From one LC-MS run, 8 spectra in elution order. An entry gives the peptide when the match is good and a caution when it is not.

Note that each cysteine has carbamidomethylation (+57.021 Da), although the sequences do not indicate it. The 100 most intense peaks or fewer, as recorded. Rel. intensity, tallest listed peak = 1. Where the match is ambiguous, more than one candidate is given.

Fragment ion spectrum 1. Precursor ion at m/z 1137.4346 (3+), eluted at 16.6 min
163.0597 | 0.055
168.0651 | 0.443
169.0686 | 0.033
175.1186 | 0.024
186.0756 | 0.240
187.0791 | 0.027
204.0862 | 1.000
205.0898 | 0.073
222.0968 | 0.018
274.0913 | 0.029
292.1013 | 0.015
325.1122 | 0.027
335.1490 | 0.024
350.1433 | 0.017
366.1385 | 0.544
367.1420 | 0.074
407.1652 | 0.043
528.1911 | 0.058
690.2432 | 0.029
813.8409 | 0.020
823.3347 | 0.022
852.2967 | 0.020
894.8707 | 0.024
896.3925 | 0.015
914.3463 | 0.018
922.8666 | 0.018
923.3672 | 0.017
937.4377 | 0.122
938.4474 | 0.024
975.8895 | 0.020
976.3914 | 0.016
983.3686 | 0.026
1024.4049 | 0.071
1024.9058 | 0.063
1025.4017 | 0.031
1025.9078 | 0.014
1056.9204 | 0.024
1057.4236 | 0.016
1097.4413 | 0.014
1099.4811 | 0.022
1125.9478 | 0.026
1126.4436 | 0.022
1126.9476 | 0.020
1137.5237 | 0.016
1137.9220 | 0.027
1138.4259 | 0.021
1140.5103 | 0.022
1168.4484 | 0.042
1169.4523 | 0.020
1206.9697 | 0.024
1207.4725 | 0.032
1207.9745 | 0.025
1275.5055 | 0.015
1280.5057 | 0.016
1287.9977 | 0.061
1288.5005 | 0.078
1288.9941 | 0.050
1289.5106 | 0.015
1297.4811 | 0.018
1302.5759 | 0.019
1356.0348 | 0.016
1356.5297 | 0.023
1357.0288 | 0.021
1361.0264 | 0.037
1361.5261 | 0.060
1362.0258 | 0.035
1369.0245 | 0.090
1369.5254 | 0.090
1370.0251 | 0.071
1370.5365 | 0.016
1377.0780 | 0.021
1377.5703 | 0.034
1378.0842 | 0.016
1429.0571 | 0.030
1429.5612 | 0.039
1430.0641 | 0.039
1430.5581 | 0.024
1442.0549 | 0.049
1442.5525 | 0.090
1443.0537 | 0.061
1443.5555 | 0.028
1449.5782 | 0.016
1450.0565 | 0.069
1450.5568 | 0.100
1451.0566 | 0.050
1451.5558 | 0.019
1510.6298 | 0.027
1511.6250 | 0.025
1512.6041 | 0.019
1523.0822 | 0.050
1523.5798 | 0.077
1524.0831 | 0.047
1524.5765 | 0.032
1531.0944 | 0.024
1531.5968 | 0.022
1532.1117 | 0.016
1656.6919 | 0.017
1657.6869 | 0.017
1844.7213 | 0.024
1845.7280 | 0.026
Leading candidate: FANNTEGQCGTCTNDR plus an N-glycan near 1566 Da; its composition is open, highly likely, 90%
What each peak is:
* 168.0651 = ox HexNAc-2H2O
* 169.0686 = ox HexNAc-2H2O iso1
* 175.1186 = y1
* 186.0756 = ox HexNAc-H2O
* 187.0791 = ox HexNAc-H2O iso1
* 204.0862 = ox HexNAc
* 205.0898 = ox HexNAc iso1
* 366.1385 = ox HexHexNAc
* 367.1420 = ox HexHexNAc iso1
* 528.1911 = ox Hex2HexNAc
* 823.3347 = y7
* 922.8666 = Y0++
* 923.3672 = Y0++ iso1
* 983.3686 = y8
* 1024.4049 = Y1++
* 1024.9058 = Y1++ iso1
* 1025.4017 = Y1++ iso2
* 1025.9078 = Y1++ iso3
* 1097.4413 = Y1+Fuc++
* 1125.9478 = Y2++
* 1126.4436 = Y2++ iso1
* 1126.9476 = Y2++ iso2
* 1168.4484 = y10
* 1169.4523 = y10 iso1
* 1206.9697 = Y3++
* 1207.4725 = Y3++ iso1
* 1207.9745 = Y3++ iso2
* 1287.9977 = Y4++
* 1288.5005 = Y4++ iso1
* 1288.9941 = Y4++ iso2
* 1297.4811 = y11
* 1369.0245 = Y5++
* 1369.5254 = Y5++ iso1
* 1370.0251 = Y5++ iso2
* 1370.5365 = Y5++ iso3
* 1512.6041 = y13
* 1844.7213 = Y0
* 1845.7280 = Y0 iso1

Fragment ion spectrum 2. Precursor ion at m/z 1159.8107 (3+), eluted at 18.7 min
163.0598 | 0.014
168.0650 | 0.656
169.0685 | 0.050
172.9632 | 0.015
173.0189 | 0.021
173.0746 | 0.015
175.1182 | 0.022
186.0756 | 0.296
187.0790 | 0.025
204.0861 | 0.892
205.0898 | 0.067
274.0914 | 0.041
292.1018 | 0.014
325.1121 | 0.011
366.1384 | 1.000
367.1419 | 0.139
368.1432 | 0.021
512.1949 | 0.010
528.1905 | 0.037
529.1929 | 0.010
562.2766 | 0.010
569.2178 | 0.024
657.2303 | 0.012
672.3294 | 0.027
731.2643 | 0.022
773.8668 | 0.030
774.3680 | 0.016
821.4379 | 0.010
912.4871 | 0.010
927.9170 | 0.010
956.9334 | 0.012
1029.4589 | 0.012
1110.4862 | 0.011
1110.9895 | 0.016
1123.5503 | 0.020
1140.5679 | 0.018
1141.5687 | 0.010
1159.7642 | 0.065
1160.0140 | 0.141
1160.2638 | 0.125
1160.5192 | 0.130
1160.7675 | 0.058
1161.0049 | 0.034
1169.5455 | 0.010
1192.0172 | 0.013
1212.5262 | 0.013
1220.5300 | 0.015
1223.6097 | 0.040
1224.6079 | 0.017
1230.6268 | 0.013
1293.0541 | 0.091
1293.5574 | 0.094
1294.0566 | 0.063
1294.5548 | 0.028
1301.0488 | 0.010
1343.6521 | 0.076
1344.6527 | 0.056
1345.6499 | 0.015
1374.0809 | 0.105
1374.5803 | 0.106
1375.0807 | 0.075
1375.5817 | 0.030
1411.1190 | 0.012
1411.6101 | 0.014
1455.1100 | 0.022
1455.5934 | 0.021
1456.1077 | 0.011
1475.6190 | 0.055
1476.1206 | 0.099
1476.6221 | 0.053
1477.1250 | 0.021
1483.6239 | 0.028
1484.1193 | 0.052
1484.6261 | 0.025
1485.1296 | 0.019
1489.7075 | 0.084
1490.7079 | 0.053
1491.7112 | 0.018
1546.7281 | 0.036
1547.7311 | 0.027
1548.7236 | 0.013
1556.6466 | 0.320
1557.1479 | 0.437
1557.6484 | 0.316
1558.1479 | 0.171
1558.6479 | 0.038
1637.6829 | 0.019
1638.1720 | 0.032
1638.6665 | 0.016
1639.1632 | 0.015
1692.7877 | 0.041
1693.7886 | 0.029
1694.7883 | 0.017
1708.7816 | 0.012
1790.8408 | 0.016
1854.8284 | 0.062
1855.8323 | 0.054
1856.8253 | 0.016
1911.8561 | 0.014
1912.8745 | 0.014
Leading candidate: NNHTASILDR, glycosylated (about 2337 Da of glycan, composition uncertain), highly likely, 90%
What each peak is:
* 168.0650 = ox HexNAc-2H2O
* 169.0685 = ox HexNAc-2H2O iso1
* 175.1182 = y1
* 186.0756 = ox HexNAc-H2O
* 187.0790 = ox HexNAc-H2O iso1
* 204.0861 = ox HexNAc
* 205.0898 = ox HexNAc iso1
* 366.1384 = ox HexHexNAc
* 367.1419 = ox HexHexNAc iso1
* 368.1432 = ox HexHexNAc iso2
* 512.1949 = ox HexHexNAcFuc
* 528.1905 = ox Hex2HexNAc
* 529.1929 = ox Hex2HexNAc iso1
* 672.3294 = Y1++
* 773.8668 = Y2++
* 774.3680 = Y2++ iso1
* 912.4871 = y8
* 1140.5679 = Y0
* 1141.5687 = Y0 iso1
* 1343.6521 = Y1
* 1344.6527 = Y1 iso1
* 1345.6499 = Y1 iso2
* 1489.7075 = Y1+Fuc
* 1490.7079 = Y1+Fuc iso1
* 1491.7112 = Y1+Fuc iso2
* 1546.7281 = Y2
* 1547.7311 = Y2 iso1
* 1548.7236 = Y2 iso2
* 1692.7877 = Y2+Fuc
* 1693.7886 = Y2+Fuc iso1
* 1694.7883 = Y2+Fuc iso2
* 1708.7816 = Y3

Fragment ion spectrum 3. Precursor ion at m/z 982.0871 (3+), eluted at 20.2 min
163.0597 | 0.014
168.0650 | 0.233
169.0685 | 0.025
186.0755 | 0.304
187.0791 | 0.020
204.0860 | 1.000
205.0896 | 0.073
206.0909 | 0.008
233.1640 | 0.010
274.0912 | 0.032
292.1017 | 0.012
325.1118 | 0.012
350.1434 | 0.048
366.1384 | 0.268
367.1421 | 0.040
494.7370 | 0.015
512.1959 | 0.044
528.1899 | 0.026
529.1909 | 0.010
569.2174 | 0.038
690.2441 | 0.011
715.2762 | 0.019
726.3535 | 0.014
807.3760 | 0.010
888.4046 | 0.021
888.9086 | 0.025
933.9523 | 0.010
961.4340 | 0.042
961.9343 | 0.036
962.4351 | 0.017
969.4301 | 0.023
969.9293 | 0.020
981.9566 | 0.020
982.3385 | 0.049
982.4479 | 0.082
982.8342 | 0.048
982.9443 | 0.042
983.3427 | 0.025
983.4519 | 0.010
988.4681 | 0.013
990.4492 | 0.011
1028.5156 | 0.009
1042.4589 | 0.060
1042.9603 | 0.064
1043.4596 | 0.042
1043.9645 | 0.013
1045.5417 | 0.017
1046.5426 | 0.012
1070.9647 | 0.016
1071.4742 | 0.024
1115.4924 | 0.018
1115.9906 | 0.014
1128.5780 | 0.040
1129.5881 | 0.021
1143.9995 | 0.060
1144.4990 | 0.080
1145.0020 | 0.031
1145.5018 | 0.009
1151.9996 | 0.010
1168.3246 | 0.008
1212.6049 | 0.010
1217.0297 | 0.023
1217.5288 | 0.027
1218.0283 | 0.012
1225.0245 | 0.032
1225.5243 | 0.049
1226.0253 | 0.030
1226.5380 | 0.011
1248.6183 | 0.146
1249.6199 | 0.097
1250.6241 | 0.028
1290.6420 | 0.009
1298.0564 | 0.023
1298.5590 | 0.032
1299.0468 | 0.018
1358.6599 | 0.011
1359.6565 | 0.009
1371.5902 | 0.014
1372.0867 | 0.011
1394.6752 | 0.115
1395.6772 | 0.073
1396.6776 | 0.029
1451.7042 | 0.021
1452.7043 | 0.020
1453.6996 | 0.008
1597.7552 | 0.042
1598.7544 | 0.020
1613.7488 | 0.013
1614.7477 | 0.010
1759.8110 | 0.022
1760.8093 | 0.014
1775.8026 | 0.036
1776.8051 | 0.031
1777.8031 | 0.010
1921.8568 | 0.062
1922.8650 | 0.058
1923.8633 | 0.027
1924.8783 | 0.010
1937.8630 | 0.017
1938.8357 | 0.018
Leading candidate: not identified

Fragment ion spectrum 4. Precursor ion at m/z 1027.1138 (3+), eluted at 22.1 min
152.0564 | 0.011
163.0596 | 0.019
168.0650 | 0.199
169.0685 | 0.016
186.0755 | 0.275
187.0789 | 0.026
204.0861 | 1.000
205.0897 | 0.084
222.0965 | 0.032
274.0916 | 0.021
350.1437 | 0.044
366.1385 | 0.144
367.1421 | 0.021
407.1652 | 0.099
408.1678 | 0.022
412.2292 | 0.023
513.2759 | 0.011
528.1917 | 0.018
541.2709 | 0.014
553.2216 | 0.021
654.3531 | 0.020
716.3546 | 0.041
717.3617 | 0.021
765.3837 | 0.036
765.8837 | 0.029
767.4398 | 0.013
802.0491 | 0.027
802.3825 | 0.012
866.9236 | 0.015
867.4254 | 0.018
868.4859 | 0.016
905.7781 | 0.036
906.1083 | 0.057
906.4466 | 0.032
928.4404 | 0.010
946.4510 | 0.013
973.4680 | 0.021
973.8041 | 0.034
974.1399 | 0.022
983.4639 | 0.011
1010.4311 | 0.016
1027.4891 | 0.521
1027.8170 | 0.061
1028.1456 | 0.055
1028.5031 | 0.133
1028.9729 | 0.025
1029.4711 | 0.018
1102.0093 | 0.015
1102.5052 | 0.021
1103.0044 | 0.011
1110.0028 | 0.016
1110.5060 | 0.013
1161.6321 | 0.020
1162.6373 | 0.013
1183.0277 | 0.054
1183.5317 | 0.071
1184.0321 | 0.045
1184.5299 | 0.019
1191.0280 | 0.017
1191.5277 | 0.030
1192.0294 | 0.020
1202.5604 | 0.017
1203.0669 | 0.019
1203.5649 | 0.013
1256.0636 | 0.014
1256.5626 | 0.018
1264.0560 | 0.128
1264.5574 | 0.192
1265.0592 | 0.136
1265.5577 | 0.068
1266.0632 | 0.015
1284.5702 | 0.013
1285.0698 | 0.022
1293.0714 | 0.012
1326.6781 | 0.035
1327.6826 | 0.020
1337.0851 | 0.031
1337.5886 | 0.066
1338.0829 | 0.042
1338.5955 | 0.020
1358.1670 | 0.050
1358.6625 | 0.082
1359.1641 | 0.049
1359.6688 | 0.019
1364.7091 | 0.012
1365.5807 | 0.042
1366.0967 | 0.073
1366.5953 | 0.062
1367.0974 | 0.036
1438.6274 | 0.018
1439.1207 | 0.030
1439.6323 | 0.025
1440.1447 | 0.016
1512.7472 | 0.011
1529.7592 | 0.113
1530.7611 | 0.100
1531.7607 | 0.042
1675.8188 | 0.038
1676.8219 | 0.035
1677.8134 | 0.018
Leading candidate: CANITIIEHQK, glycosylated (about 1753 Da of glycan, composition uncertain), highly likely, 90%
What each peak is:
* 168.0650 = ox HexNAc-2H2O
* 169.0685 = ox HexNAc-2H2O iso1
* 186.0755 = ox HexNAc-H2O
* 187.0789 = ox HexNAc-H2O iso1
* 204.0861 = ox HexNAc
* 205.0897 = ox HexNAc iso1
* 366.1385 = ox HexHexNAc
* 367.1421 = ox HexHexNAc iso1
* 412.2292 = y3
* 528.1917 = ox Hex2HexNAc
* 541.2709 = y4
* 654.3531 = y5
* 765.3837 = Y1++
* 765.8837 = Y1++ iso1
* 767.4398 = y6
* 866.9236 = Y2++
* 867.4254 = Y2++ iso1
* 868.4859 = y7
* 1028.9729 = Y4++
* 1029.4711 = Y4++ iso1
* 1110.0028 = Y5++
* 1110.5060 = Y5++ iso1
* 1326.6781 = Y0
* 1327.6826 = Y0 iso1
* 1529.7592 = Y1
* 1530.7611 = Y1 iso1
* 1531.7607 = Y1 iso2
* 1675.8188 = Y1+Fuc
* 1676.8219 = Y1+Fuc iso1
* 1677.8134 = Y1+Fuc iso2

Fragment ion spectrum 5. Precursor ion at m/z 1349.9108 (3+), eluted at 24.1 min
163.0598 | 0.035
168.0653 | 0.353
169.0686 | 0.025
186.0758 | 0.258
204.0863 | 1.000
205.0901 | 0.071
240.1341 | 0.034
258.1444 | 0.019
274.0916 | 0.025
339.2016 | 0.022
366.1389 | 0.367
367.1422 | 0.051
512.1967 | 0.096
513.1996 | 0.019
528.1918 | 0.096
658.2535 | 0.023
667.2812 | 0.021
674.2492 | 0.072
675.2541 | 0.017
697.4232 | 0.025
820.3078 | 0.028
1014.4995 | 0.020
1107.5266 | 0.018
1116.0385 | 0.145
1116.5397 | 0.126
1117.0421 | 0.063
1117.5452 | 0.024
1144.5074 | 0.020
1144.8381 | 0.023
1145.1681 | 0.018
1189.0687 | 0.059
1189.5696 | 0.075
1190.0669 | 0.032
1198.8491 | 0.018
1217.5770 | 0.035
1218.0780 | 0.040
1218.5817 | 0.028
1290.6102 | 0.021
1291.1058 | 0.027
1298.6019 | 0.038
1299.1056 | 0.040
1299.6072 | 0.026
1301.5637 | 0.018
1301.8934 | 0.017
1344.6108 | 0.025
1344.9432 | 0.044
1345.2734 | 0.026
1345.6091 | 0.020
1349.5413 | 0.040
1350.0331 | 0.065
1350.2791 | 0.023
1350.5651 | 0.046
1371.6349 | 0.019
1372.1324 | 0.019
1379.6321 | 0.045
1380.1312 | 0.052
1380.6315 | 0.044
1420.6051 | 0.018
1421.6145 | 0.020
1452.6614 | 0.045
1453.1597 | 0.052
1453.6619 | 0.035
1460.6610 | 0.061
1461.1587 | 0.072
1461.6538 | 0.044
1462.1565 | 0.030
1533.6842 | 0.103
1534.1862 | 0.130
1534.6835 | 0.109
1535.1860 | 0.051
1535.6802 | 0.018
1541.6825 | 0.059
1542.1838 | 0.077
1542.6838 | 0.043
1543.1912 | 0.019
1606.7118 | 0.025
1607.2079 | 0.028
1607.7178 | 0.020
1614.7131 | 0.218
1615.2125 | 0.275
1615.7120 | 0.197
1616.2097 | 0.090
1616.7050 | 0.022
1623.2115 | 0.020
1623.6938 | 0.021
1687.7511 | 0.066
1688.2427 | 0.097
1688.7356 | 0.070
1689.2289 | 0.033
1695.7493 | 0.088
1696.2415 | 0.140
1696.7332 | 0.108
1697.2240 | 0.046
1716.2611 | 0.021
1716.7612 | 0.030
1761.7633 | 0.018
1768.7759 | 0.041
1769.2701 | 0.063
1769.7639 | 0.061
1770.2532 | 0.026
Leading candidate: VASVININPNTTHSTGSCR plus an N-glycan near 2020 Da; its composition is open, highly likely, 90%
What each peak is:
* 168.0653 = ox HexNAc-2H2O
* 169.0686 = ox HexNAc-2H2O iso1
* 186.0758 = ox HexNAc-H2O
* 204.0863 = ox HexNAc
* 205.0901 = ox HexNAc iso1
* 240.1341 = b3-H2O
* 258.1444 = b3
* 339.2016 = b4-H2O
* 366.1389 = ox HexHexNAc
* 367.1422 = ox HexHexNAc iso1
* 512.1967 = ox HexHexNAcFuc
* 513.1996 = ox HexHexNAcFuc iso1
* 528.1918 = ox Hex2HexNAc
* 667.2812 = y6
* 697.4232 = b7
* 1014.4995 = Y0++
* 1116.0385 = Y1++
* 1116.5397 = Y1++ iso1
* 1117.0421 = Y1++ iso2
* 1117.5452 = Y1++ iso3
* 1189.0687 = Y1+Fuc++
* 1189.5696 = Y1+Fuc++ iso1
* 1190.0669 = Y1+Fuc++ iso2
* 1217.5770 = Y2++
* 1218.0780 = Y2++ iso1
* 1218.5817 = Y2++ iso2
* 1290.6102 = Y2+Fuc++
* 1291.1058 = Y2+Fuc++ iso1
* 1298.6019 = Y3++
* 1299.1056 = Y3++ iso1
* 1299.6072 = Y3++ iso2
* 1379.6321 = Y4++
* 1380.1312 = Y4++ iso1
* 1380.6315 = Y4++ iso2
* 1460.6610 = Y5++
* 1461.1587 = Y5++ iso1
* 1461.6538 = Y5++ iso2
* 1462.1565 = Y5++ iso3
* 1541.6825 = y14-NH3
* 1542.6838 = y14-NH3 iso1

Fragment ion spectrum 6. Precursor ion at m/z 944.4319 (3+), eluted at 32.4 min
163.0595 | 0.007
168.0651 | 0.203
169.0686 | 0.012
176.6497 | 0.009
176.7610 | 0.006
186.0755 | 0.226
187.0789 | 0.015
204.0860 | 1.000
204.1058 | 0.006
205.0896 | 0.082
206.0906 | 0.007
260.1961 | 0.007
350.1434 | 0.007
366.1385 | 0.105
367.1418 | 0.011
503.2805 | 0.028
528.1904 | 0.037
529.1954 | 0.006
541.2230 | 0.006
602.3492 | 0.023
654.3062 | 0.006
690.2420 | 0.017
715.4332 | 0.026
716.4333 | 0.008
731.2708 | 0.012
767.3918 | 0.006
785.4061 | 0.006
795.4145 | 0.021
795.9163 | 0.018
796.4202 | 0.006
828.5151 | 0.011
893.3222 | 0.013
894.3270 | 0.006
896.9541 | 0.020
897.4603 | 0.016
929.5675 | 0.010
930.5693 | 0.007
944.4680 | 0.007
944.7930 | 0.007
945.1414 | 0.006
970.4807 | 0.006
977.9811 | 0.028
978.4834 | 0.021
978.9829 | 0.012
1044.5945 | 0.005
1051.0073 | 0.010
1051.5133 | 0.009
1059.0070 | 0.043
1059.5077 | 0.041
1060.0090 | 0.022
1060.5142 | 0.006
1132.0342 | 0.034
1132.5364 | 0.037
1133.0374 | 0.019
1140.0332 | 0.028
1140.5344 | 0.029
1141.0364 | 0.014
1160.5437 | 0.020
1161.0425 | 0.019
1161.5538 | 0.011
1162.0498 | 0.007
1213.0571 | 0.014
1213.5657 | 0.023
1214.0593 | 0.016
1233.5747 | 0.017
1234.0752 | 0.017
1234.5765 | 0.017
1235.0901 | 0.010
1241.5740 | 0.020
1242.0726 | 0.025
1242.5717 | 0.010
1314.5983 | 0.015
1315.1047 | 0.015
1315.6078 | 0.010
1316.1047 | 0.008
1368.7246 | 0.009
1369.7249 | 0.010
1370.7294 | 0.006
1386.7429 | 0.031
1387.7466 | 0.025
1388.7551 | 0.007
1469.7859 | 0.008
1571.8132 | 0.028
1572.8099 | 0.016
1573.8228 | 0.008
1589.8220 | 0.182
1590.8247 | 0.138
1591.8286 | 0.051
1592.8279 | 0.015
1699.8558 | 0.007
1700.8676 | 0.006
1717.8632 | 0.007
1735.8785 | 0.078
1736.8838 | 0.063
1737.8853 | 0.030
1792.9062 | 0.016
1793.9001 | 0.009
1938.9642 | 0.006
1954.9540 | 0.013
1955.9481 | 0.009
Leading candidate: EVN(HexNAc4Hex3Fuc1)DTLLVNELK, highly likely, 90%
Elemental formula: C116H195N19O61 | Precursor error: -0.1 ppm | Residues whose order the peaks leave open: E1-D4, N9-K12
What each peak is:
* 168.0651 = ox HexNAc-2H2O
* 169.0686 = ox HexNAc-2H2O iso1
* 186.0755 = ox HexNAc-H2O
* 187.0789 = ox HexNAc-H2O iso1
* 204.0860 = ox HexNAc
* 205.0896 = ox HexNAc iso1
* 206.0906 = ox HexNAc iso2
* 366.1385 = ox HexHexNAc
* 367.1418 = ox HexHexNAc iso1
* 503.2805 = y4
* 528.1904 = ox Hex2HexNAc
* 529.1954 = ox Hex2HexNAc iso1
* 602.3492 = y5
* 715.4332 = y6
* 716.4333 = y6 iso1
* 795.4145 = Y1++
* 795.9163 = Y1++ iso1
* 796.4202 = Y1++ iso2
* 828.5151 = y7
* 896.9541 = Y2++
* 897.4603 = Y2++ iso1
* 929.5675 = y8
* 930.5693 = y8 iso1
* 977.9811 = Y3++
* 978.4834 = Y3++ iso1
* 978.9829 = Y3++ iso2
* 1059.0070 = Y4++
* 1059.5077 = Y4++ iso1
* 1060.0090 = Y4++ iso2
* 1060.5142 = Y4++ iso3
* 1140.0332 = Y5++
* 1140.5344 = Y5++ iso1
* 1141.0364 = Y5++ iso2
* 1386.7429 = Y0
* 1387.7466 = Y0 iso1
* 1388.7551 = Y0 iso2
* 1589.8220 = Y1
* 1590.8247 = Y1 iso1
* 1591.8286 = Y1 iso2
* 1592.8279 = Y1 iso3
* 1735.8785 = Y1+Fuc
* 1736.8838 = Y1+Fuc iso1
* 1737.8853 = Y1+Fuc iso2
* 1792.9062 = Y2
* 1793.9001 = Y2 iso1
* 1954.9540 = Y3
* 1955.9481 = Y3 iso1

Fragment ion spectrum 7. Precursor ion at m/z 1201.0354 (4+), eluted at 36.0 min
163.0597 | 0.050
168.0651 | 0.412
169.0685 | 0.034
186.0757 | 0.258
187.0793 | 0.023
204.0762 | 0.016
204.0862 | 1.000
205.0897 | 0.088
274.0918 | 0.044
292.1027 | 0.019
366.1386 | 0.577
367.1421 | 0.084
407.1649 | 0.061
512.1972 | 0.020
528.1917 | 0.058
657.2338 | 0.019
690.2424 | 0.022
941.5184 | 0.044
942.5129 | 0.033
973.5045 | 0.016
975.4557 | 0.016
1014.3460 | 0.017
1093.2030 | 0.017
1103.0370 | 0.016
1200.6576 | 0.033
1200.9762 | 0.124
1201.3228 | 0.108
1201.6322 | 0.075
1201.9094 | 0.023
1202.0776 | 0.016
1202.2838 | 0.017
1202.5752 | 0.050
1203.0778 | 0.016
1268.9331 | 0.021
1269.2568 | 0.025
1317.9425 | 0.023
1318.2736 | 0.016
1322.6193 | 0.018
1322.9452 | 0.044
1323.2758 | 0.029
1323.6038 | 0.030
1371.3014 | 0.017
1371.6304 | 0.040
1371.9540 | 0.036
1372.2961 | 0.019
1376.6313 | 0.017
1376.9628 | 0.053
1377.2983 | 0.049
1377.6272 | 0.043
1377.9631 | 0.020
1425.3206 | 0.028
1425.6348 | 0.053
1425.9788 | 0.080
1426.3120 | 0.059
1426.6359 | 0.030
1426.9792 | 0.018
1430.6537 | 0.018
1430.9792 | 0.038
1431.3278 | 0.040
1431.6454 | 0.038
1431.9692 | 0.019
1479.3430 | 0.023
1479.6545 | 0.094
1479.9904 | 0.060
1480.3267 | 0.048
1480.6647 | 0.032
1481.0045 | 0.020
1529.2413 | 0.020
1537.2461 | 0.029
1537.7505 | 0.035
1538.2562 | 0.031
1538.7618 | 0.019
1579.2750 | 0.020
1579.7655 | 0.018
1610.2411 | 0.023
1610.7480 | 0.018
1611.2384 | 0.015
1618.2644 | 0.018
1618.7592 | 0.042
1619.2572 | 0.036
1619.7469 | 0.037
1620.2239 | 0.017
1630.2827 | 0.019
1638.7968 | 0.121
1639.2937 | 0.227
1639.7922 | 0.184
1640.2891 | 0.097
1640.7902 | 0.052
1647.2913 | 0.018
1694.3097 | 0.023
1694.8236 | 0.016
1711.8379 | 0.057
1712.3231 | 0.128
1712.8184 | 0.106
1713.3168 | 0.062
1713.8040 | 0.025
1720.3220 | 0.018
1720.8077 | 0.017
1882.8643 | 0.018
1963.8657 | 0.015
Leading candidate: no confident match

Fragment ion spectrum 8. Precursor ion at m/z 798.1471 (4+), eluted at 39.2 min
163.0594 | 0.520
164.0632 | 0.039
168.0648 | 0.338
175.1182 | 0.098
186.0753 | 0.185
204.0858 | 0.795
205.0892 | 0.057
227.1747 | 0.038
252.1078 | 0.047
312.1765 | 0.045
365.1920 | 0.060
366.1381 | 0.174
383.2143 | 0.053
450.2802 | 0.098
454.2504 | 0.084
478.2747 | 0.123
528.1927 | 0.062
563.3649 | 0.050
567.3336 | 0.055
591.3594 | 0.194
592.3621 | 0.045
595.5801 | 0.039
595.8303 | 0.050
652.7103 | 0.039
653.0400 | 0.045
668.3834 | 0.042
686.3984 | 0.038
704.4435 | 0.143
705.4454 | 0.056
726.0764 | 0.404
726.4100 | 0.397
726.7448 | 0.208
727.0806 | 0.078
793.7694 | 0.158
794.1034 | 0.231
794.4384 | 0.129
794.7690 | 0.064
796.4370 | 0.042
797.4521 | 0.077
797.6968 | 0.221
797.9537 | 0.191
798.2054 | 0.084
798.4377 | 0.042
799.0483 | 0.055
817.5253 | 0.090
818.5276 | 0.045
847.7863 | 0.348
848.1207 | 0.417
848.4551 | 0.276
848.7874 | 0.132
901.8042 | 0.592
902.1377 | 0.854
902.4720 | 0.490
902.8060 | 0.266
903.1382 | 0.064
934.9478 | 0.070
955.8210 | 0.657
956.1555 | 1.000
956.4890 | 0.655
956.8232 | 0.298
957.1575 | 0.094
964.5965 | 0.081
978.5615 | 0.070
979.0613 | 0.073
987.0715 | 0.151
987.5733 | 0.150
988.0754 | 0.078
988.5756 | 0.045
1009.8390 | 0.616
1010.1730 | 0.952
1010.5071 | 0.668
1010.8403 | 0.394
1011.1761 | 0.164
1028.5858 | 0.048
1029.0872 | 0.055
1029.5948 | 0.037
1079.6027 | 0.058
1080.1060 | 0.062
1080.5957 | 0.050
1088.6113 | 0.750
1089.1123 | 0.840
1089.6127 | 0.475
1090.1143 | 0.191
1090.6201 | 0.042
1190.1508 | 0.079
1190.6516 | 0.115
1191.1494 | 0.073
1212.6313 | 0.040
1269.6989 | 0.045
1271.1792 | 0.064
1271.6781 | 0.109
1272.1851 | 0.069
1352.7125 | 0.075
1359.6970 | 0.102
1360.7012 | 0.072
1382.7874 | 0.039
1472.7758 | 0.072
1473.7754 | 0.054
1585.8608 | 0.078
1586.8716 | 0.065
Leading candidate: ILNHLLLFVN(HexNAc2Hex5)QTLAAHR, highly likely, 90%
Elemental formula: C137H225N29O57 | Precursor error: -0.2 ppm | Residues whose order the peaks leave open: N3-H4, V9-N10
What each peak is:
* 168.0648 = ox HexNAc-2H2O
* 175.1182 = y1
* 186.0753 = ox HexNAc-H2O
* 204.0858 = ox HexNAc
* 205.0892 = ox HexNAc iso1
* 227.1747 = b2
* 252.1078 = int(NH)
* 312.1765 = y2
* 365.1920 = int(LNH)
* 366.1381 = ox HexHexNAc
* 383.2143 = y3
* 450.2802 = a4
* 454.2504 = y4
* 478.2747 = b4
* 528.1927 = ox Hex2HexNAc
* 563.3649 = a5
* 567.3336 = y5
* 591.3594 = b5
* 592.3621 = b5 iso1
* 595.5801 = Y2++++
* 595.8303 = Y2++++ iso1
* 668.3834 = y6
* 704.4435 = b6
* 705.4454 = b6 iso1
* 726.0764 = Y1+++
* 726.4100 = Y1+++ iso1
* 726.7448 = Y1+++ iso2
* 727.0806 = Y1+++ iso3
* 793.7694 = Y2+++
* 794.1034 = Y2+++ iso1
* 794.4384 = Y2+++ iso2
* 794.7690 = Y2+++ iso3
* 796.4370 = y7
* 817.5253 = b7
* 818.5276 = b7 iso1
* 847.7863 = Y3+++
* 848.1207 = Y3+++ iso1
* 848.4551 = Y3+++ iso2
* 848.7874 = Y3+++ iso3
* 901.8042 = Y4+++
* 902.1377 = Y4+++ iso1
* 902.4720 = Y4+++ iso2
* 902.8060 = Y4+++ iso3
* 955.8210 = Y5+++
* 956.1555 = Y5+++ iso1
* 956.4890 = Y5+++ iso2
* 956.8232 = Y5+++ iso3
* 964.5965 = b8
* 987.0715 = Y0++
* 987.5733 = Y0++ iso1
* 988.0754 = Y0++ iso2
* 988.5756 = Y0++ iso3
* 1088.6113 = Y1++
* 1089.1123 = Y1++ iso1
* 1089.6127 = Y1++ iso2
* 1090.1143 = Y1++ iso3
* 1190.1508 = Y2++
* 1190.6516 = Y2++ iso1
* 1191.1494 = Y2++ iso2
* 1269.6989 = y11
* 1271.1792 = Y3++
* 1271.6781 = Y3++ iso1
* 1272.1851 = Y3++ iso2
* 1382.7874 = y12

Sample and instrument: Tissue samples come in paired C and N pieces from nine donors (G2–G10), possibly cancer and adjacent normal tissue. Plasma and RB samples were processed in triplicate with additional pretreatment variants (SMSC, RPR). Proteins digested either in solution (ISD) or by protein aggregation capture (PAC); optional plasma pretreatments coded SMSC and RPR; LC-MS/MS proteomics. The protease here was trypsin. Fragmentation used: HCD.